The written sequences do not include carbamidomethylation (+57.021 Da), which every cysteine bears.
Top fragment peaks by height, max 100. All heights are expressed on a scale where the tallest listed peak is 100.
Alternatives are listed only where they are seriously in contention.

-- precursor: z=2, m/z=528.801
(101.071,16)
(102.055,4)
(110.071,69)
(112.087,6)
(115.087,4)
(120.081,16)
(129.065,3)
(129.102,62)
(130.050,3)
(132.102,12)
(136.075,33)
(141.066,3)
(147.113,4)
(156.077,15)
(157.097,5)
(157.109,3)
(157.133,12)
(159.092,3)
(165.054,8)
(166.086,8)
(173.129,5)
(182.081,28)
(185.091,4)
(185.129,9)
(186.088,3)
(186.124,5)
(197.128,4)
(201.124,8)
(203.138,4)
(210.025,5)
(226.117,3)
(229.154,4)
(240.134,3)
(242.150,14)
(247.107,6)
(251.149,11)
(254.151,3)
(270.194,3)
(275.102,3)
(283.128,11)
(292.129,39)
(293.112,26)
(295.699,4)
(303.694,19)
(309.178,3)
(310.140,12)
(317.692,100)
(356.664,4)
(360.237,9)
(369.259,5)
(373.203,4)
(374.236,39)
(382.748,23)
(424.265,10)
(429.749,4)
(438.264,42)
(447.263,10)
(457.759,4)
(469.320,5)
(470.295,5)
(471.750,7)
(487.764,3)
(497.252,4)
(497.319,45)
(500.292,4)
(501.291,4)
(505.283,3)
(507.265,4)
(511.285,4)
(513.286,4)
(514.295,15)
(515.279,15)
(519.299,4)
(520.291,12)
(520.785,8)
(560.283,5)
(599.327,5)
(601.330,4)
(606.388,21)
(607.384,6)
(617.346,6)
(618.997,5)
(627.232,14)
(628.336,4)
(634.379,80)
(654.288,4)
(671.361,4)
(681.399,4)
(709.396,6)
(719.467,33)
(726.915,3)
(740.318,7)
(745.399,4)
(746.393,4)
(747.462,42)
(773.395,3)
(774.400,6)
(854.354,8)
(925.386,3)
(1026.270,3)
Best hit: RIVQHLQY (0.99)
Chemical formula: C48H77N15O12
Share of listed intensity explained: 56%
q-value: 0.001
From protein: Receptor-type tyrosine-protein phosphatase T (PTPRT, O14522)
Taxon: Homo sapiens
Identified fragments:
101.071  imm. Q
110.071  imm. H
112.087  imm. R-NH3
136.075  imm. Y
182.081  y1
242.150  internal-LQ
251.149  internal-HL
270.194  b2
292.129  y2-H2O
293.112  y2-NH3
309.178  b5-NH3 2+
310.140  y2
317.692  b5 2+
369.259  b3
374.236  b6 2+
429.749  b7-NH3 2+
438.264  b7 2+
497.319  b4
507.265  internal-QHLQ
520.291  precursor-NH3 2+
560.283  y4
617.346  b5-NH3
634.379  b5
719.467  a6
747.462  b6

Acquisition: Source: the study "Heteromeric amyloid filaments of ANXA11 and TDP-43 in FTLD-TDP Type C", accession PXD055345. Sample: Homo sapiens. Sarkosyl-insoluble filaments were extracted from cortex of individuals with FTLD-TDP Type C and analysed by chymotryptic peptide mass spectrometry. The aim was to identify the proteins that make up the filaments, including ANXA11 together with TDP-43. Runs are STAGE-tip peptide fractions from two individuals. Recorded for this sample: material: prefrontal cortex, sarkosyl-insoluble filament extract; clinical group: FTLD-TDP type C; extract: sarkosyl-insoluble, chymotrypsin digest; fraction: 4. Peptides were generated by digestion with chymotrypsin. Mass spectrometer Q Exactive Plus, fragmentation HCD.